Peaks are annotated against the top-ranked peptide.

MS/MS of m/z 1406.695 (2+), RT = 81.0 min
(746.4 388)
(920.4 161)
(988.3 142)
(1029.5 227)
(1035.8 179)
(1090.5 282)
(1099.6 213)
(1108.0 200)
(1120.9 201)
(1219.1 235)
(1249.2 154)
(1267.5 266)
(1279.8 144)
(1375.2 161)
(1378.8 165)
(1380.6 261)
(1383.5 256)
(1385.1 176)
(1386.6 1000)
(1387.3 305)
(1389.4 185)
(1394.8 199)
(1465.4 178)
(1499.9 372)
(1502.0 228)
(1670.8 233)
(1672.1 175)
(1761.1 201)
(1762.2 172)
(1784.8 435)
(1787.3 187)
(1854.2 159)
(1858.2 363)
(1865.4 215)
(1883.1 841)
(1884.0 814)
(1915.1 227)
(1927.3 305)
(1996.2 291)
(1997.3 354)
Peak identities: y7 746.4; y10 +VLA 1029.5; y16 1761.1; b14 1670.8; b16 +LV 1883.1; b17 +L 1996.2; y16+i 1762.2; b16+i 1884.0; b17+i 1997.3
Peptide: [Delta:H(2)C(2)]-EEVVDPEDIDM[Oxidation]LQDLVLAATNEALK - 0.35

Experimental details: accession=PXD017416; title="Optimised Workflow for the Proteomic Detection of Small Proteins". The sample is from Bacillus subtilis subsp. subtilis str. 168. Recorded for this sample: strain: 168 trp+; material: cells (intracellular proteins); extract: Lys-C digest; method: LTQ Orbitrap Elite, CID. Fragmentation by CID. Fragment masses are of low resolution, good to about 0.5 m/z.